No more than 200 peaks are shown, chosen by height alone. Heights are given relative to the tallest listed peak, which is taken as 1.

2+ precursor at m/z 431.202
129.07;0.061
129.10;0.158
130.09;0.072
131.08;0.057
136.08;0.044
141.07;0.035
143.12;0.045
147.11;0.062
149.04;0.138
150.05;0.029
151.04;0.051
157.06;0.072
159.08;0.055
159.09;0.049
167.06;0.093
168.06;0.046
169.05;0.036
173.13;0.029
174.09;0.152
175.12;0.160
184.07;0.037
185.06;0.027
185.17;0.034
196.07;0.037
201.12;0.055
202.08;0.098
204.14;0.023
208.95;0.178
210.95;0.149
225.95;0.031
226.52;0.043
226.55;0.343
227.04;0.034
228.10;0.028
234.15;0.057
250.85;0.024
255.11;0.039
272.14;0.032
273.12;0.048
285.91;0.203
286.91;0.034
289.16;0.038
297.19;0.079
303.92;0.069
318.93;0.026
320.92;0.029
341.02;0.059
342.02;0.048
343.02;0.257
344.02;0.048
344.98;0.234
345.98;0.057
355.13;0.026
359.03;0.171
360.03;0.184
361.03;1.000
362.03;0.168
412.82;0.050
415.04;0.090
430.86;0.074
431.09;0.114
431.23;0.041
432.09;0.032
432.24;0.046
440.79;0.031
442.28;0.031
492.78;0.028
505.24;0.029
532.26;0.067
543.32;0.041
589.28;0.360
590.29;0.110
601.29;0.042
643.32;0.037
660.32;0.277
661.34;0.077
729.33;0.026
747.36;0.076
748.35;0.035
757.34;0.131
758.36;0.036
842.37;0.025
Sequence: NSAGGWNR
ID confidence: 0.99
Formula: C35H52N14O12
Calculated monoisotopic mass: 860.3889 Da
Explained intensity: 21%
Cleavages seen: 6 of 7
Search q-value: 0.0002
Protein match: Multifunctional fusion protein (FOMPIDRAFT_1060130, S8E819)
Protein positions: 171-178
Observed mass: 860.389 Da
Order not fixed by the main ion series: G5-W6
Fragment assignments: 159.09 (imm W), 174.09 (a2), 175.12 (y1), 184.07 (b2-18), 185.06 (b2-17), 202.08 (b2), 255.11 (b3-18), 272.14 (y2-17), 273.12 (b3), 289.16 (y2), 532.26 (y4), 589.28 (y5), 590.29 (y5 isotope), 660.32 (y6), 747.36 (y7)

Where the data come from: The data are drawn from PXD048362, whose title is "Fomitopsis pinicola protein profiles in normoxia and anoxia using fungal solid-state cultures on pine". Sample source (organism): Fomitopsis pinicola. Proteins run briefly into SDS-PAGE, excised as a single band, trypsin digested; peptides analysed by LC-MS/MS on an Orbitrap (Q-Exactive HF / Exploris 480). The enzyme used for digestion was trypsin. The instrument was Orbitrap Exploris 480.